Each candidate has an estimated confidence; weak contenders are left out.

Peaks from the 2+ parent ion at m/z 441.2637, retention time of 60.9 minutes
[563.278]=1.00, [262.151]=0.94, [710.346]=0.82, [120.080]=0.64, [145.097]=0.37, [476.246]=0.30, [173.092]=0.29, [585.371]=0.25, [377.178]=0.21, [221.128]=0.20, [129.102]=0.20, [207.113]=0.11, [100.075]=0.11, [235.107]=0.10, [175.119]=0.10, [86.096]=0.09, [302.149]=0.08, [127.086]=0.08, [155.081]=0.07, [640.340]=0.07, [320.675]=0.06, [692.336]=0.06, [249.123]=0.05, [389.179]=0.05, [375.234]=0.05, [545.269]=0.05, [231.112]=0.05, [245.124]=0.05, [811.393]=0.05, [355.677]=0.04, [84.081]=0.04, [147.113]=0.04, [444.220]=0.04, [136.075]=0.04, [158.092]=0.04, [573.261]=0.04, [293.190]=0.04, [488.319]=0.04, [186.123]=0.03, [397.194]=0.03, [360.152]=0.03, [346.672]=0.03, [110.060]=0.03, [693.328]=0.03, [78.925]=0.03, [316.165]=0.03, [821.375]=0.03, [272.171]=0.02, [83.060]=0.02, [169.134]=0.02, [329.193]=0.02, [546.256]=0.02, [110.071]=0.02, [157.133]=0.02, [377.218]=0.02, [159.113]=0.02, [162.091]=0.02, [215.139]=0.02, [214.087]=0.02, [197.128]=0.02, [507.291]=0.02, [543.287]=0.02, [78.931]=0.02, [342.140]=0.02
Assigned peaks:
- imm. K-NH3, 84.081
- imm. L/I, 86.096
- y1-NH3, 158.092
- y1, 175.119
- y2-NH3, 245.124
- y2, 262.151
- y5++, 293.190
- y3, 375.234
- b4-NH3, 377.178
- y4, 488.319
- b5, 507.291
- y5, 585.371
Suggested sequence: (-17.03)-QGKPLLSR (prob. 99%)
Mods: cyclisation to pyroglutamate on the N-terminus
Monoisotopic mass: 880.5131 Da
Precursor error: -0.2 ppm
Bonds covered: 5 of 7
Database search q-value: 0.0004
Observed mass: 880.513 Da
Order not fixed by the main ion series: Q1-K3
Likely co-fragmented peptide: ATFSVDSR (2+, m/z 441.72): b2 173.092, y4 476.246, y5 563.278, y6 710.346, y7 811.393

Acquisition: The sample: organism: Saccharomyces cerevisiae. The protease used was trypsin. Peptides were fragmented with HCD.